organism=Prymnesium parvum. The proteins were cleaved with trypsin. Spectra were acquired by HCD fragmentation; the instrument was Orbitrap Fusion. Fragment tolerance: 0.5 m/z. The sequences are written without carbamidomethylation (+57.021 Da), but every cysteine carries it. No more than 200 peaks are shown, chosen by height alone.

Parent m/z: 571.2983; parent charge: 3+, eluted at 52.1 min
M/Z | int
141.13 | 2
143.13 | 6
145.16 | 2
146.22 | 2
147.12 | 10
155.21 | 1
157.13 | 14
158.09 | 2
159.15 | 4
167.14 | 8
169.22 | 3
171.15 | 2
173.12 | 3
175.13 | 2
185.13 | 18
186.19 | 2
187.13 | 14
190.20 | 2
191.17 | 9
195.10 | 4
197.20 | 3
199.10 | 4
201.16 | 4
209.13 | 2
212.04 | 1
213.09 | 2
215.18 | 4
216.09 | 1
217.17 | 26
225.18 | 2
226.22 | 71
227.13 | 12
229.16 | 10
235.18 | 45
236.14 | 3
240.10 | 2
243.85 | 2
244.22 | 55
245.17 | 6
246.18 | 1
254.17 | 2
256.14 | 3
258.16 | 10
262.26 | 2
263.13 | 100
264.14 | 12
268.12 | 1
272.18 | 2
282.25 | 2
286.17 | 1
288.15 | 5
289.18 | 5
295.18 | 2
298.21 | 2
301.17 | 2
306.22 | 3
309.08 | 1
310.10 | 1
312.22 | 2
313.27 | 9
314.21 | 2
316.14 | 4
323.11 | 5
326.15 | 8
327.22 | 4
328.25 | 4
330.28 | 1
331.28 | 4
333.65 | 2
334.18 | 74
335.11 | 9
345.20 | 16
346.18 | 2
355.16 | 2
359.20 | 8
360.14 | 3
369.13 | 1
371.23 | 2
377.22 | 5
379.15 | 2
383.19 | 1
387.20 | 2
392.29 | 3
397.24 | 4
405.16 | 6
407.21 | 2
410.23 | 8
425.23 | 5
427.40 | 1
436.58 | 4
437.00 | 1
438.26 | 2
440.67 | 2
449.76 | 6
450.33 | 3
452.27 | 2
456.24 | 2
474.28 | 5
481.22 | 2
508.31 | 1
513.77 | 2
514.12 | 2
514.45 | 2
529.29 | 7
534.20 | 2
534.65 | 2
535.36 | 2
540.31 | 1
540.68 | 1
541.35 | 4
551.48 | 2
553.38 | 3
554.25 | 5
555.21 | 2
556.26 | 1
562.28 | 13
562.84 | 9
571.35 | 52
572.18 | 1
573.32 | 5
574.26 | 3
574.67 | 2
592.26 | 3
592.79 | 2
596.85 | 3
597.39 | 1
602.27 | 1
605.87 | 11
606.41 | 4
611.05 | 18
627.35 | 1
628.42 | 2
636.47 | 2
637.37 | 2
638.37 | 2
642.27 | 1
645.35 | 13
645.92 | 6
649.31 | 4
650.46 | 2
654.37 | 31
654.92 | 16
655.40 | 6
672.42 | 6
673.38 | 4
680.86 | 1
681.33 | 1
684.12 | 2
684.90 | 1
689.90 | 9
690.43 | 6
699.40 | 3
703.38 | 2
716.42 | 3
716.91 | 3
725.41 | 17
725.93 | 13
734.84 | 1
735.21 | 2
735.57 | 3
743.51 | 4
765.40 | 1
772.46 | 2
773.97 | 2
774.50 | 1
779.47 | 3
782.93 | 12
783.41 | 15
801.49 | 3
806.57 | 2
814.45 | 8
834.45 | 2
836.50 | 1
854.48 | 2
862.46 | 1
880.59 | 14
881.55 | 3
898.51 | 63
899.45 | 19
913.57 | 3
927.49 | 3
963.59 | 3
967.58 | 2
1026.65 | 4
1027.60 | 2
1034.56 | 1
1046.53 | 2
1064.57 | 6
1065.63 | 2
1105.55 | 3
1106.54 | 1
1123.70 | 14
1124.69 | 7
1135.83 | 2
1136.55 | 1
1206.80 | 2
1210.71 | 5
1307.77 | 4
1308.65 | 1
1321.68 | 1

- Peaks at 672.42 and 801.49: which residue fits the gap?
  The difference is 129.07, which corresponds to glutamate (E), residue mass 129.04.

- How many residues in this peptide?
  Residues: 16.

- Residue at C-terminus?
  Lysine (K).

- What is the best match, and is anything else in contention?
  FDAAPSPKPEVVETPK
Confidence in the match: 0.99

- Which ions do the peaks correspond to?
  y(1) 147.12
y(2) 244.22
y(3) 345.20
y(4) 474.28
y(5) 573.32
y(6) 672.42
y(7) 801.49
y(8) 898.51
y(8)(2+) 449.76
y(9) 1026.65
y(10) 1123.70
y(10)(2+) 562.28
y(11) 1210.71
y(11)(2+) 605.87
y(12) 1307.77
y(12)(2+) 654.37
y(13)(2+) 689.90
y(14)(2+) 725.41
y(15)(2+) 782.93
b(2) 263.13
b(3) 334.18
b(4) 405.16
b(8) 814.45
y(2)-H2O 226.22
y(12)-H2O(2+) 645.35
b(3)-H2O 316.14
b(12)-H2O(2+) 611.05
a(2) 235.18
a(3) 306.22
y(8) isotope 899.45
y(9) isotope 1027.60
y(10) isotope 1124.69
y(12) isotope 1308.65

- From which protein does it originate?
  TolA protein (AB1Y20_022937, A0AB34JES2), residues 357 to 372.

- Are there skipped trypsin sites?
  No.